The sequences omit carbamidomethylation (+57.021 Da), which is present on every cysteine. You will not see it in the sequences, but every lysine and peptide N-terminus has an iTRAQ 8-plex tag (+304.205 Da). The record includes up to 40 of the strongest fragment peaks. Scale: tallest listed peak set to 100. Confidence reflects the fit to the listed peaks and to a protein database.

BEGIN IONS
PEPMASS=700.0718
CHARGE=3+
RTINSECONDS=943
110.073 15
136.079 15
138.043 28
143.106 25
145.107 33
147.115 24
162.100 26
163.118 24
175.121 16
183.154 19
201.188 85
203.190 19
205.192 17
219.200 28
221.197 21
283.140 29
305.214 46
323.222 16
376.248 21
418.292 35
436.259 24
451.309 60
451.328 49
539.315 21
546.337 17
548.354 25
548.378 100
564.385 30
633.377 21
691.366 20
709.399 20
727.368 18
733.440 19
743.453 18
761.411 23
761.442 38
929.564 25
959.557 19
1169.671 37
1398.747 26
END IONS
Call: LQSQPTPLPGQVPK, fairly confident, 90%
PTMs: only the fixed ones; Monoisotopic mass: 2097.2407 Da; Matched intensity: 33%; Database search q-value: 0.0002; Organism: Arachis hypogaea; Precursor neutral mass: 2097.194 Da; Order not fixed by the main ion series: Q2-S3, P5-T6, P7-L8, P9-V12
Assignments: 283.140 -> int(PGQ); 418.292 -> b1; 451.309 -> y1; 548.378 -> y2; 633.377 -> b3; 733.440 -> y11(2+); 761.442 -> b4; 929.564 -> y6; 959.557 -> b6; 1169.671 -> b8

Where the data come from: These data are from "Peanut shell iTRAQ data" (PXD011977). Sample organism: Arachis hypogaea. Sample conditions: run type: fraction series; material: shell; extract: high-pH reversed-phase peptide fraction; itraq channels: mixed treatment conditions. Cleaved with trypsin. Mass spectrometer used: TripleTOF 5600.